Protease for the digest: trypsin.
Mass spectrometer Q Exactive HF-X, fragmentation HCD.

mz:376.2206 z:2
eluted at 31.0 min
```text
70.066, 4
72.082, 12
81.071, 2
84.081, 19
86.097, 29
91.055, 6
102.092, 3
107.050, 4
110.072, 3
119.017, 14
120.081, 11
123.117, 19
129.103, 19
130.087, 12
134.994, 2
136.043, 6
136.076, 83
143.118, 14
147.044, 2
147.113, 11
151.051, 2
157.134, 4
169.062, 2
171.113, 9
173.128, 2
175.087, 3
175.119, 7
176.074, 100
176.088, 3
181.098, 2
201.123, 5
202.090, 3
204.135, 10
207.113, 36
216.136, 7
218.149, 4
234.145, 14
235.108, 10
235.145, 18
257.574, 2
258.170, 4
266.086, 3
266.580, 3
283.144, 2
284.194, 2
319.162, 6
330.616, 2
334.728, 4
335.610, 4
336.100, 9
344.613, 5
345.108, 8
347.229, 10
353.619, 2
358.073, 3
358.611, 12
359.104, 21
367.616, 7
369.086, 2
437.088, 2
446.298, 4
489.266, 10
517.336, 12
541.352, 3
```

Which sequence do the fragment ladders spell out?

For precursor m/z 376.2206 and charge 2+: neutral mass 750.427 Da.

Here is the y series, read from the C-terminus and starting from water plus a proton (19.018):
y1 147.113: +128.095 = K
y2 234.145: +87.032 = S
y3 347.229: +113.084 = L/I
y4 446.298: +99.069 = V
y5 517.336: +71.038 = A
Remaining mass between the last y ion and MH+: 234.10 = tentatively A + Y, or F + S, or H + P, order unknown

What the steps support is [234.10]AVLSK; they leave the rest open. Any L could be I.

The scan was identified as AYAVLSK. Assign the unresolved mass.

The gap of 234.10 is AY, calculated 234.100.
Total: 750.428 Da calculated, 750.427 Da from the precursor.

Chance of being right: 99%
Identified fragments:
| m/z | ion |
|---|---|
| 72.082 | V immonium |
| 84.081 | K-NH3 immonium |
| 86.097 | L/I immonium |
| 129.103 | y1-H2O |
| 130.087 | y1-NH3 |
| 136.076 | Y immonium |
| 147.113 | y1 |
| 207.113 | a2 |
| 216.136 | y2-H2O |
| 234.145 | y2 |
| 235.108 | b2 |
| 347.229 | y3 |
| 446.298 | y4 |
| 517.336 | y5 |